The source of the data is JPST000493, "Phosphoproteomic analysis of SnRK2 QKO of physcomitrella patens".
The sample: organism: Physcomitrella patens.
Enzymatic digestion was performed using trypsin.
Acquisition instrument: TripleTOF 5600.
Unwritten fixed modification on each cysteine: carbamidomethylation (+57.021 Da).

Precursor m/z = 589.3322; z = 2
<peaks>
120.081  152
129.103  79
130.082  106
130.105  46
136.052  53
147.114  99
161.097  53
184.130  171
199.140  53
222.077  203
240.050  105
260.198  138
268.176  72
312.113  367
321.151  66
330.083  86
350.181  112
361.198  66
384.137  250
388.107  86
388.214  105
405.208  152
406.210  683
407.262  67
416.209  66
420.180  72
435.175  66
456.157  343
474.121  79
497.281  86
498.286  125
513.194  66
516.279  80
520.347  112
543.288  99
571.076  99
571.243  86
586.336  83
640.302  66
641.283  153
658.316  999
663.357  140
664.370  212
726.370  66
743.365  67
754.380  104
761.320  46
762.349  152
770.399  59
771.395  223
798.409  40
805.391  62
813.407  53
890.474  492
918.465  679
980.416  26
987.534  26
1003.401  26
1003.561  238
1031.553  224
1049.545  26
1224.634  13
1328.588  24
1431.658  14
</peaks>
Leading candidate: KREEDIFIK
Reliability: firm, 99%
Mods: none; Formula: C53H88N14O16; Explained intensity: 46%; Backbone bonds with an ion: 6 of 8; Precursor neutral mass: 1176.650 Da; Residues whose order the peaks leave open: R2-E4
Peak identities: y1 147.11 | y2 260.20 | y3 407.26 | y4 520.35 | y8 1049.55 | b4 543.29 | b5 658.32 | b6 771.40 | b7 918.47 | b8 1031.55 | b8++ 516.28 | y1-H2O 129.10 | b2-NH3 268.18 | b5-H2O 640.30 | b5-NH3 641.28 | b5-NH3++ 321.15 | b6-NH3 754.38 | a7 890.47 | a8 1003.56 | imm F 120.08